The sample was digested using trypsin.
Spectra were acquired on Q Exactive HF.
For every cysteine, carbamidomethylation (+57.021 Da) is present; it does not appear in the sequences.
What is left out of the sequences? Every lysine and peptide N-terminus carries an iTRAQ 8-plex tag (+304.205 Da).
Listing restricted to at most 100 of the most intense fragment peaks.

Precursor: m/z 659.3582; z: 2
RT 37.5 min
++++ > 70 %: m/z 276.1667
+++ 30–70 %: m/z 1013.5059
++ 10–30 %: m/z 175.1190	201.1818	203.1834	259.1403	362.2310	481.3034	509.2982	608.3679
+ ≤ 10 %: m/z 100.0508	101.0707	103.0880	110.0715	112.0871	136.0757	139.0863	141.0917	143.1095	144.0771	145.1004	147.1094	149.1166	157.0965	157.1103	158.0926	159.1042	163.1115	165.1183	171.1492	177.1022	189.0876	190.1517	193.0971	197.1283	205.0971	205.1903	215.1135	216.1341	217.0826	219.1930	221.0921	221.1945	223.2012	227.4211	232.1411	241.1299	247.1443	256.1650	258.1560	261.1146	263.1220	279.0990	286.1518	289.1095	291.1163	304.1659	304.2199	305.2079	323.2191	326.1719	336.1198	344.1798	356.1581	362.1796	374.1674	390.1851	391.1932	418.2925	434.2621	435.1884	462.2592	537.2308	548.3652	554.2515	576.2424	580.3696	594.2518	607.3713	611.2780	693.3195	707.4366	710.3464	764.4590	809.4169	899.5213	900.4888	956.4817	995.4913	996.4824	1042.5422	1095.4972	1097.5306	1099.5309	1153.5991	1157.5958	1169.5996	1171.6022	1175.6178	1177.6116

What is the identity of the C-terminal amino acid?
Arginine (R)

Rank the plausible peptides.
#1 GFVVGYDTR (confidence 0.99)

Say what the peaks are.
175.1190 y1 | 276.1667 y2 | 391.1932 y3 | 554.2515 y4 | 611.2780 y5 | 710.3464 y6 | 809.4169 y7 | 956.4817 y8 | 362.2310 b1 | 509.2982 b2 | 608.3679 b3 | 707.4366 b4 | 764.4590 b5 | 1042.5422 b7 | 158.0926 y1-NH3 | 258.1560 y2-H2O | 259.1403 y2-NH3 | 374.1674 y3-NH3 | 537.2308 y4-NH3 | 594.2518 y5-NH3 | 693.3195 y6-NH3 | 481.3034 a2 | 580.3696 a3 | 157.0965 internal VG | 189.0876 internal DT-CO | 193.0971 internal GY-CO | 217.0826 internal DT | 221.0921 internal GY | 247.1443 internal FV | 256.1650 internal VVG | 279.0990 internal YD | 336.1198 internal GYD | 435.1884 internal VGYD | 112.0871 immonium R-NH3 | 136.0757 immonium Y

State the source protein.
Phosphoglucomutase 2 like 1 (PGM2L1, A0A452G4Z6), residues 117 to 125; the same sequence is also encoded elsewhere (other genes: 1).

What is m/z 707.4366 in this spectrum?
Assignment for m/z 707.4366: b4, i.e. the first 4 residues (GFVV), charge 1+.